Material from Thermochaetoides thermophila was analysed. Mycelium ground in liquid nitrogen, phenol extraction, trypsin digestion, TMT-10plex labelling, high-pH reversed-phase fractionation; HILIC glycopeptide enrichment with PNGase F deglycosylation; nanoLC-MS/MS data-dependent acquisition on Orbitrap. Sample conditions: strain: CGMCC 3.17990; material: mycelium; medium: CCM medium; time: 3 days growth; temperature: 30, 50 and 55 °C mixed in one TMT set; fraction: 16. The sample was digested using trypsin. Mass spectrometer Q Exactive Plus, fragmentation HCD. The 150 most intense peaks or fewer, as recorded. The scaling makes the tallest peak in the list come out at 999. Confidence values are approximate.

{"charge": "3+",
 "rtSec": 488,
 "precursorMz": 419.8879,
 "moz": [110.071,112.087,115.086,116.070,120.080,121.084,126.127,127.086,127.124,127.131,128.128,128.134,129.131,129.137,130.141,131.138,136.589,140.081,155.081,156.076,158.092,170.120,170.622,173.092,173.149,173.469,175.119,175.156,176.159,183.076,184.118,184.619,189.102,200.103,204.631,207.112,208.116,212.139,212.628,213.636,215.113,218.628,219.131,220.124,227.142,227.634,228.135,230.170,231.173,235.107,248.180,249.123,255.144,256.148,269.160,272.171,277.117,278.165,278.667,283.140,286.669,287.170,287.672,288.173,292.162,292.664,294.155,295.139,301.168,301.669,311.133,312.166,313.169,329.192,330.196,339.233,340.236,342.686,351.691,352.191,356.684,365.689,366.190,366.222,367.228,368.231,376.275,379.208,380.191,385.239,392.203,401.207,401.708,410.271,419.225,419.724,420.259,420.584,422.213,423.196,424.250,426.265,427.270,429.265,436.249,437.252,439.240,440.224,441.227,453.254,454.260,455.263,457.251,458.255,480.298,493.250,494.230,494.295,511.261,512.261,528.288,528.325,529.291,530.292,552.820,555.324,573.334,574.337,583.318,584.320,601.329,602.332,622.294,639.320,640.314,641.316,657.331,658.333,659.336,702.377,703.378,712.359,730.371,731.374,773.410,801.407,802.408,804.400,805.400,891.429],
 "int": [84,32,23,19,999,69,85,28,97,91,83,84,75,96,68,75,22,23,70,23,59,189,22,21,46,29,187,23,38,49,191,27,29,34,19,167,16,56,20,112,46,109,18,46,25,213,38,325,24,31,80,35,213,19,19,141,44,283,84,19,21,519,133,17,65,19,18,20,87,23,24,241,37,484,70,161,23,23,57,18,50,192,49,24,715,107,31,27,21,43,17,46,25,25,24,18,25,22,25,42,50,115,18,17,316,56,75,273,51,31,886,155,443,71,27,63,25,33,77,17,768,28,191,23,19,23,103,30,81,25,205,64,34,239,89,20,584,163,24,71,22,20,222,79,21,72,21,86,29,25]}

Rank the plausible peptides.
[+229.1629]-HSFEAQGPR
Est. probability: 0.99

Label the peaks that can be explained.
175.119 → y1 +R
272.171 → y2 +P
136.589 → y2 2+
329.192 → y3 +G
457.251 → y4 +Q
528.288 → y5 +A
657.331 → y6 +E
804.400 → y7 +F
891.429 → y8 +S
367.228 → b1 +[+229.1629]-H
184.118 → b1 2+
454.260 → b2 +S
227.634 → b2 2+
601.329 → b3 +F
301.168 → b3 2+
730.371 → b4 +E
365.689 → b4 2+
801.407 → b5 +A
401.207 → b5 2+
158.092 → y1-NH3
255.144 → y2-NH3
312.166 → y3-NH3
439.240 → y4-H2O
440.224 → y4-NH3
511.261 → y5-NH3
639.320 → y6-H2O
436.249 → b2-H2O
218.628 → b2-H2O 2+
583.318 → b3-H2O
292.162 → b3-H2O 2+
712.359 → b4-H2O
356.684 → b4-H2O 2+
392.203 → b5-H2O 2+
339.233 → a1
426.265 → a2
573.334 → a3
702.377 → a4
773.410 → a5
127.086 → internal-GP-CO
155.081 → internal-GP
200.103 → internal-AQ
207.112 → internal-SF-CO
235.107 → internal-SF
249.123 → internal-FE-CO
277.117 → internal-FE
283.140 → internal-QGP
110.071 → immonium H
112.087 → immonium R-NH3
120.080 → immonium F
230.170 → cleaved tag
126.127 → reporter
127.124 → reporter
127.131 → reporter
128.128 → reporter
128.134 → reporter
129.131 → reporter
129.137 → reporter
130.141 → reporter
131.138 → reporter
121.084 → immonium F M+1
184.619 → b1 2+ M+1
208.116 → internal-SF-CO M+1
219.131 → b2-H2O 2+ M+1
228.135 → b2 2+ M+1
231.173 → cleaved tag M+1
256.148 → y2-NH3 M+1
292.664 → b3-H2O 2+ M+1
301.669 → b3 2+ M+1
313.169 → y3-NH3 M+1
330.196 → y3 M+1
340.236 → a1 M+1
366.190 → b4 2+ M+1
368.231 → b1 M+1
401.708 → b5 2+ M+1
427.270 → a2 M+1
437.252 → b2-H2O M+1
441.227 → y4-NH3 M+1
455.263 → b2 M+1
458.255 → y4 M+1
512.261 → y5-NH3 M+1
529.291 → y5 M+1
530.292 → y5 M+2
574.337 → a3 M+1
584.320 → b3-H2O M+1
602.332 → b3 M+1
658.333 → y6 M+1
659.336 → y6 M+2
703.378 → a4 M+1
731.374 → b4 M+1
802.408 → b5 M+1
805.400 → y7 M+1

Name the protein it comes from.
Uncharacterized protein (CTHT_0063550, G0SEF4, Chaetomium thermophilum), residues 208 to 216.